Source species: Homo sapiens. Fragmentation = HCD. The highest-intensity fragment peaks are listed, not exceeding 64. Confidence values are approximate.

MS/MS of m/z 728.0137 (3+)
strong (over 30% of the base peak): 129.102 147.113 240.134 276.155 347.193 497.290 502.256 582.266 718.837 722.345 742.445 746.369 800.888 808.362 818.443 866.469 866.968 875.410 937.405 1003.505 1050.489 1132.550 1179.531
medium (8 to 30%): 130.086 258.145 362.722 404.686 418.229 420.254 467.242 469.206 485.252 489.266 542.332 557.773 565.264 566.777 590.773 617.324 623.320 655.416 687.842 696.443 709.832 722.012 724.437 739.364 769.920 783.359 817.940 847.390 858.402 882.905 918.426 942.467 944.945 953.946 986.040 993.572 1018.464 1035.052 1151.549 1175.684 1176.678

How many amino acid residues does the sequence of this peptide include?
18 residues in total.

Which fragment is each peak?
y1 (147.113), y2 (276.155), y3 (347.193), y4 (418.229), y5 (489.266), y6 (617.324), y7 (746.369), y8 (875.410), y9 (1003.505), y9++ (502.256), y10 (1132.550), y10++ (566.777), y11++ (623.320), y12++ (687.842), y14++ (800.888), y15++ (858.402), b3 (467.242), b4 (582.266), b6 (808.362), b6++ (404.686), b7 (937.405), b7++ (469.206), b8 (1050.489), b9 (1179.531), b11++ (718.837), b12++ (783.359), b13++ (847.390), b14++ (882.905), b15++ (918.426), b16++ (953.946), b17++ (1018.464), y1-H2O (129.102), y1-NH3 (130.086), y2-H2O (258.145), y10-H2O++ (557.773), b11-H2O++ (709.832), b16-H2O++ (944.945), precursor-H2O+++ (722.012), precursor-NH3+++ (722.345)

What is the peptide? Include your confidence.
FYRDPEEIEKEEQAAAEK (0.99)

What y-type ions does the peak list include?
y1, y2, y3, y4, y5, y6, y7, y8, y9, y10, y11, y12, y14 and y15.

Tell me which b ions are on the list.
b3, b4, b6, b7, b8, b9, b11, b12, b13, b14, b15, b16 and b17.

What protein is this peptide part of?
Small ribosomal subunit protein uS2B (RPSA2, A0A8I5KQE6), residues 203 to 220 (not unique: other genes encoding it, 1).

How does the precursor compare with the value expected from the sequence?
Against the calculated m/z of 728.0148, the error is -1.5 ppm.